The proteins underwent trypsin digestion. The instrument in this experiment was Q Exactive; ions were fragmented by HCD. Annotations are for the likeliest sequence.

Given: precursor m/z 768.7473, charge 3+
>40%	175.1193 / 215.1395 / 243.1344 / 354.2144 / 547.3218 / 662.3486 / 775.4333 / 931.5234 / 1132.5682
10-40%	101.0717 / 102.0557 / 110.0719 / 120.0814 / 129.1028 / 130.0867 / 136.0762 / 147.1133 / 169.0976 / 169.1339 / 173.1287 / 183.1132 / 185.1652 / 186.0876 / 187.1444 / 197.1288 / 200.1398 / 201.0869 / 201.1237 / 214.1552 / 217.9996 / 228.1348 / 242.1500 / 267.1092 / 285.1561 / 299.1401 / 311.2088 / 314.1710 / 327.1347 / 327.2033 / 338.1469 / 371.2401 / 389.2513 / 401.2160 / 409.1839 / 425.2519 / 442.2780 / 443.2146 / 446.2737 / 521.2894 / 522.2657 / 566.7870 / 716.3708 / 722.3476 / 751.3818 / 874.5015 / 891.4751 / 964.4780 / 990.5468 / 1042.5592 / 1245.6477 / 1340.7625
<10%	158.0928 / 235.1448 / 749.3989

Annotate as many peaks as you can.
{"243.1344": "b2", "215.1395": "a2", "931.5234": "y8", "775.4333": "y6", "547.3218": "y4", "662.3486": "y5", "1132.5682": "b11", "101.0717": "immonium Q", "314.1710": "b3", "110.0719": "immonium H", "446.2737": "y3", "964.4780": "b9", "129.1028": "y1-H2O", "147.1133": "y1", "371.2401": "y2-H2O", "1042.5592": "y9-NH3", "1340.7625": "y12", "186.0876": "QG internal", "521.2894": "y9-H2O++", "201.0869": "EA internal", "409.1839": "AAHE internal", "267.1092": "HE internal", "443.2146": "b4", "242.1500": "IQ internal", "401.2160": "TGK(gg) internal", "874.5015": "y7", "169.0976": "PA internal", "338.1469": "AHE internal", "1245.6477": "b12", "389.2513": "y2", "214.1552": "IQ-CO internal", "285.1561": "QGV internal", "522.2657": "b10-H2O++", "130.0867": "y1-NH3", "102.0557": "immonium E", "566.7870": "b11++", "158.0928": "QG-CO internal"}

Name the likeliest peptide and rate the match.
LEAELAAHEPAIQGVLDTGK(gg)K
Estimated confidence: 0.99
Other possibilities: none close

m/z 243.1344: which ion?
That's b2 at m/z 243.1344, in other words the first 2 residues (LE), charge 1+.

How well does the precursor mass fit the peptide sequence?
The error is +3.4 ppm, given a calculated m/z of 768.7447.

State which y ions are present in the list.
y1, y2, y3, y4, y5, y6, y7, y8 and y12.